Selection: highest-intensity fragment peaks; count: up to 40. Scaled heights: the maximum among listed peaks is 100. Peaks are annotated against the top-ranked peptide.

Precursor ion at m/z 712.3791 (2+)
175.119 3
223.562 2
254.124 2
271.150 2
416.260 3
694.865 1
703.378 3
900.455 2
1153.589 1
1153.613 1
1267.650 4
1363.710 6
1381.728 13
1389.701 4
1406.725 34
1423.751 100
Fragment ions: 175.119 is y1 +R, 416.260 is y4 +GAI, 900.455 is y9, 1153.613 is y11 +PR, 271.150 is b2 +NR, 254.124 is b2-NH3, 703.378 is precursor-H2O^2+, 1423.751 is precursor
Peptide matches:
- NRPRPSGNEGAIR (90%)
Modifications: none | Molecular formula: C57H98N24O19 | Calculated mass: 1422.7440 Da | Precursor error: -0.3 ppm | Matched intensity: 64% | Cleavages seen: 4 of 12 | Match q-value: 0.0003 | Source protein: Suppressor protein STM1 (STM1, P39015) | Order not fixed by the main ion series: N1-R2, P3-R4, P5-E9, G10-I12

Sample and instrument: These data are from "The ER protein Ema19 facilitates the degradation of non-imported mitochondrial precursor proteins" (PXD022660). Organisms in this study: Chlamydomonas reinhardtii and Saccharomyces cerevisiae. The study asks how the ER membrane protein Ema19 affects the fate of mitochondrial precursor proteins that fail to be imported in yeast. Proteins were cut into peptides with trypsin. Which instrument? Q Exactive HF. Multiply charged fragments may be listed at their singly charged m/z, since the data were charge-deconvoluted.